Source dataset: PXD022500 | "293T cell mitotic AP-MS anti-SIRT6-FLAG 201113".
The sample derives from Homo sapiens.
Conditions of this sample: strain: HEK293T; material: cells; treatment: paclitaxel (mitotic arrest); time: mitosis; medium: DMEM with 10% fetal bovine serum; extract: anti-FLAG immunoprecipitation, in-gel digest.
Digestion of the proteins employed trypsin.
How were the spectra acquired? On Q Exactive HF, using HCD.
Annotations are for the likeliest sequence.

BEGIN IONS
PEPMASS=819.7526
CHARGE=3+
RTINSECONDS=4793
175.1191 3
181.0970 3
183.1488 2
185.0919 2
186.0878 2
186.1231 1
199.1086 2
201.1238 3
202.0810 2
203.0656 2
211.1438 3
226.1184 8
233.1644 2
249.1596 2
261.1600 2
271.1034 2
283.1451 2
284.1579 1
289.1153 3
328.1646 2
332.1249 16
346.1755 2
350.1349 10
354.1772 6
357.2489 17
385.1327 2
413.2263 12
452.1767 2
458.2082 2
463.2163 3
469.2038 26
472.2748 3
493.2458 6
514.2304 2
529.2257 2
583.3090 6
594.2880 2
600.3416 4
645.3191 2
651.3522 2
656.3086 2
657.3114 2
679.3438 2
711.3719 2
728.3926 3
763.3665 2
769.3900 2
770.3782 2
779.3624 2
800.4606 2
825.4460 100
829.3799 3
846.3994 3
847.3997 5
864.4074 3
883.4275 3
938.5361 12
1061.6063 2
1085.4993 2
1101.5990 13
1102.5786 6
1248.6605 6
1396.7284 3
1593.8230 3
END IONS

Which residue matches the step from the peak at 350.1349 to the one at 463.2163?
The step is 113.0814; leucine or isoleucine (L/I) has residue mass 113.0841 and matches it.

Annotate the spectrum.
357.2489 = y3+ +PLK | 472.2748 = y4+ +D | 600.3416 = y5+ +Q | 728.3926 = y6+ +Q | 825.4460 = y7+ +P | 413.2263 = y7++ | 938.5361 = y8+ +I | 1101.5990 = y9+ +Y | 1248.6605 = y10+ +F | 1593.8230 = y13+ +PTF | 203.0656 = b2+ +DS | 350.1349 = b3+ +F | 463.2163 = b4+ +I | 864.4074 = b8+ | 583.3090 = y5-NH3+ | 711.3719 = y6-NH3+ | 332.1249 = b3-H2O+ | 846.3994 = b8-H2O+ | 181.0970 = internal PT-H2O | 183.1488 = internal LP-CO | 199.1086 = internal PT | 201.1238 = internal IS | 202.0810 = internal SN | 211.1438 = internal LP | 226.1184 = internal PQ | 233.1644 = internal FI-CO | 261.1600 = internal FI | 271.1034 = internal SNS-H2O | 289.1153 = internal SNS | 328.1646 = internal PTF-H2O | 346.1755 = internal PTF | 354.1772 = internal PQQ | 458.2082 = internal FFY | 469.2038 = internal PQQD | 493.2458 = internal PTFF | 656.3086 = internal PTFFY | 679.3438 = internal PQQDPL | 769.3900 = internal PTFFYI

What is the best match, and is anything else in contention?
DSFISNSLPTFFYIPQQDPLK (prob. 99%)

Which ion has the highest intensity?
Peak m/z 825.4460 -> y7+: the last 7 residues (PQQDPLK), charge 1+.

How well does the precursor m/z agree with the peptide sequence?
The mass error is +3.9 ppm, as the calculated m/z is 819.7494.

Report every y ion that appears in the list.
y3, y4, y5, y6, y7, y8, y9, y10 and y13.